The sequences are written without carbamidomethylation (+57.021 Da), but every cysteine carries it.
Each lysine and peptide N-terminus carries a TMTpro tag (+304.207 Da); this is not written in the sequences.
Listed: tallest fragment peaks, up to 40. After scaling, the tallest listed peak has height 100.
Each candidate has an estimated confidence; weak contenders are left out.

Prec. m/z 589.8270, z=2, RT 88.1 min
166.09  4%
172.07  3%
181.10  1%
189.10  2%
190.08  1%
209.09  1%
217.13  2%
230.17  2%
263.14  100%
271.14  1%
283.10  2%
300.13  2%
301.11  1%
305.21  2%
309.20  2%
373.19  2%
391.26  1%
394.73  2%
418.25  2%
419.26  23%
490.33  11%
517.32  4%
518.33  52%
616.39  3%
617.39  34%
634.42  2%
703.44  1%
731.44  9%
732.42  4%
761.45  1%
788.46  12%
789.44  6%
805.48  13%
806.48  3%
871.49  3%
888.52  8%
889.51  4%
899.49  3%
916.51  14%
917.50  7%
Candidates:
1. NVVNGQPF (confidence 99%)
Mods: only the fixed ones | Chemical formula: C47[13C]7H84N12[15N]2O15 | Precursor error: -1.8 ppm | Intensity explained: 81% | Specificity: one end was not made by the enzyme | Order not fixed by the main ion series: none
Fragment ions: 166.09: y1 | 263.14: y2 | 419.26: b1 | 518.33: b2 | 617.39: b3 | 731.44: b4 | 788.46: b5 | 916.51: b6 | 373.19: y3-H2O | 899.49: b6-NH3 | 391.26: a1 | 490.33: a2 | 703.44: a4 | 888.52: a6 | 172.07: int(NG) | 271.14: int(VNG) | 300.13: int(NGQ) | 305.21: tag ion

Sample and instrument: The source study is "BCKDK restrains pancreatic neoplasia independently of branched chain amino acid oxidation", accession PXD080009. The sample comes from Mus musculus. The sample: material: pancreas tissue; extract: phosphopeptide enrichment (Fe-NTA). Proteins were cut into peptides with trypsin. For these measurements the instrument was Orbitrap Fusion Lumos and fragmentation was done by HCD.